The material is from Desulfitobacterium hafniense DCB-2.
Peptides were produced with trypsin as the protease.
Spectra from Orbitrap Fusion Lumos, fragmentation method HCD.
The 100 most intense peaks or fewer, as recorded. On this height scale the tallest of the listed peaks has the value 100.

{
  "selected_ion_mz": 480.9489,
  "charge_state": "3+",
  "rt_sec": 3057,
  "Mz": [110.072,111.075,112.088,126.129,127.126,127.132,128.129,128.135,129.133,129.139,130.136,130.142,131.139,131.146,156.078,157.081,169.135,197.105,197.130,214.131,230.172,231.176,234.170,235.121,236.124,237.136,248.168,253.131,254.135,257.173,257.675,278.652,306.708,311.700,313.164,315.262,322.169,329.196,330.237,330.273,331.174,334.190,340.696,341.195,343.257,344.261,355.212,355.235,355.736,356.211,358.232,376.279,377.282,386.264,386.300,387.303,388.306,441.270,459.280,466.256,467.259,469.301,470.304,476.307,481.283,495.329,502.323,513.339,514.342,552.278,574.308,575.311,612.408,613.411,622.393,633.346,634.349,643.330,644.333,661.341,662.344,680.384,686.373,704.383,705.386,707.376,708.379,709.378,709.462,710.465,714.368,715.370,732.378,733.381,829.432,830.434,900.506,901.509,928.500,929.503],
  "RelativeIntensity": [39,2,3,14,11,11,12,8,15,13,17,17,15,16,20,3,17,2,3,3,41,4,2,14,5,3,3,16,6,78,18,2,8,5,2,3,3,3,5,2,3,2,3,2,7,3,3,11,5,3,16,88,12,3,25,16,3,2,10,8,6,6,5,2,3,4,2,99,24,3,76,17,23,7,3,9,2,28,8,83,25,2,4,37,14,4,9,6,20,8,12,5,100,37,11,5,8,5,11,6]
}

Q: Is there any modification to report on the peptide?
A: Yes. Modification entry: a TMT 6/10/11-plex tag on the N-terminus and a TMT 6/10/11-plex tag on K9.

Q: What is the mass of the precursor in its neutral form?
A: Applying (m/z − 1.00728) × 3 yields 1439.825 Da.

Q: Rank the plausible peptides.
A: [TMT6plex]-QTDSAPVHK[TMT6plex]
Confidence in the match: secure

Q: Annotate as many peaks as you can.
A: 376.279 y1, 513.339 y2, 257.173 y2 2+, 612.408 y3, 306.708 y3 2+, 709.462 y4, 355.235 y4 2+, 358.232 b1, 459.280 b2, 574.308 b3, 661.341 b4, 732.378 b5, 829.432 b6, 928.500 b7, 495.329 y2-H2O, 441.270 b2-H2O, 643.330 b4-H2O, 714.368 b5-H2O, 330.237 a1, 633.346 a4, 704.383 a5, 900.506 a7, 169.135 int PV-CO, 197.130 int PV, 237.136 int VH, 334.190 int PVH, 110.072 H immonium, 230.172 cleaved tag, 126.129 reporter ion, 127.126 reporter ion, 127.132 reporter ion, 128.129 reporter ion, 128.135 reporter ion, 129.133 reporter ion, 129.139 reporter ion, 130.136 reporter ion, 130.142 reporter ion, 131.139 reporter ion, 131.146 reporter ion, 111.075 H immonium M+1, 231.176 cleaved tag M+1, 257.675 y2 2+ M+1, 355.736 y4 2+ M+1, 377.282 y1 M+1, 514.342 y2 M+1, 575.311 b3 M+1, 613.411 y3 M+1, 634.349 a4 M+1, 644.333 b4-H2O M+1, 662.344 b4 M+1, 705.386 a5 M+1, 710.465 y4 M+1, 715.370 b5-H2O M+1, 733.381 b5 M+1, 830.434 b6 M+1, 901.509 a7 M+1, 929.503 b7 M+1

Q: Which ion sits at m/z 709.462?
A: The peak at m/z 709.462 is y4: the last 4 residues (PVHK), charge 1+.

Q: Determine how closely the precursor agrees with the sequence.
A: The error is +7.7 ppm, given a calculated m/z of 480.9452.

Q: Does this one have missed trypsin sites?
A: No, none.

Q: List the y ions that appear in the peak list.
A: y1, y2, y3 and y4.